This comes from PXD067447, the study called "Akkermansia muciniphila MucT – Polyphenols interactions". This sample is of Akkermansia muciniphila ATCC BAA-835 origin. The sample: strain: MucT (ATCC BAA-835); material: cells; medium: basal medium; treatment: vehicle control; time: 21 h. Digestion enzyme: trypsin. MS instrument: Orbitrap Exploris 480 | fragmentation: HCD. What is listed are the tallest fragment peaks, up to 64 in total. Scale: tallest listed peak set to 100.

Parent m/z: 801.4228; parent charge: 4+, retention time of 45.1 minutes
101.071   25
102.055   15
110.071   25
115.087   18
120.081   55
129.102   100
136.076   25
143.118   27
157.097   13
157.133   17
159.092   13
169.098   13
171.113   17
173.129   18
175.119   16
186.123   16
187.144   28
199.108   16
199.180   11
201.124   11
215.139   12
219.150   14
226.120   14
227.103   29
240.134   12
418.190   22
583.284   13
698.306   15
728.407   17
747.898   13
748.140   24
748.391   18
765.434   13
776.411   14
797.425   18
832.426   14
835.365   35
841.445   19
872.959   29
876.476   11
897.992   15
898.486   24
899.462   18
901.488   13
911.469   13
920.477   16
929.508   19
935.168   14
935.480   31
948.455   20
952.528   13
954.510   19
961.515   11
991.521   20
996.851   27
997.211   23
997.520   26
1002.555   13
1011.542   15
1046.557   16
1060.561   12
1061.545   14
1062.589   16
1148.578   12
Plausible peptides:
  TLGKAYKDRYSNLGNLLFSLLHDSSYAR (confidence 0.90)
PTMs: none | Chemical formula: C144H224N40O43 | Bonds covered: 12 of 27 | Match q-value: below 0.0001 | From protein: Alpha-2-macroglobulin domain protein (Amuc_1565, B2ULJ9) | Location: 492-519 | Observed mass: 3201.662 Da
Assignments:
* 110.071 = imm. H
* 120.081 = imm. F
* 136.076 = imm. Y
* 175.119 = y1
* 187.144 = a2
* 215.139 = b2
* 418.190 = y7 2+
* 583.284 = y5
* 698.306 = y6
* 832.426 = b15-H2O 2+
* 835.365 = y7
* 841.445 = b15 2+
* 897.992 = b16 2+
* 911.469 = y23 3+
* 948.455 = y8
* 954.510 = b17 2+
* 996.851 = y26 3+
* 1061.545 = y9
* 1148.578 = y10